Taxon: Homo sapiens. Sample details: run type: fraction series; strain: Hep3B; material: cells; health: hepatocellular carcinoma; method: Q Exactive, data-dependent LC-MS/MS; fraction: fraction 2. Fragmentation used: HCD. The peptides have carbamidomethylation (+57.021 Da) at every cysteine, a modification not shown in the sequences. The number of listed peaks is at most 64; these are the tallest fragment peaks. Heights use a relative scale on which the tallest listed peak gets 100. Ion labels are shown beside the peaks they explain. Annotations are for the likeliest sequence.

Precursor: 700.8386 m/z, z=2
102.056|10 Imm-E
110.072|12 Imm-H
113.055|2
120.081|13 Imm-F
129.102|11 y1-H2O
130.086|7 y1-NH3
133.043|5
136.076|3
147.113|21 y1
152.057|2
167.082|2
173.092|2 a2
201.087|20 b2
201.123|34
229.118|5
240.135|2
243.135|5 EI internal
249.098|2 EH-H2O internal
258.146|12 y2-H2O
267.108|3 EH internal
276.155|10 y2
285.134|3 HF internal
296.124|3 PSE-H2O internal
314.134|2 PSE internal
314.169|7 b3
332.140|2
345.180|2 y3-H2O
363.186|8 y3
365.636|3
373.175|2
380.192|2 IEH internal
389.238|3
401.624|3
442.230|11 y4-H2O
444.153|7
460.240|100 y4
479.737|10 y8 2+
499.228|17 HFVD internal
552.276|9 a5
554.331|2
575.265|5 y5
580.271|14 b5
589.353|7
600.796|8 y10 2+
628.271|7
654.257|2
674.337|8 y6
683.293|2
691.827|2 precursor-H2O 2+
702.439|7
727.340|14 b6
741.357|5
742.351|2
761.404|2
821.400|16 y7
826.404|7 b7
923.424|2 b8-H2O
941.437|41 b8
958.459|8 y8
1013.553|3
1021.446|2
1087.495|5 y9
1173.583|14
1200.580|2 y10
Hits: {"AEIEHFVDPSEK": "99%"}
Modified residues: none | Formula: C62H93N15O22 | Monoisotopic mass: 1399.6620 Da | Precursor mass error: +0.5 ppm | Share of listed intensity explained: 77% | Bonds covered: 10 of 11 | Protein's organism: Homo sapiens | Observed mass: 1399.663 Da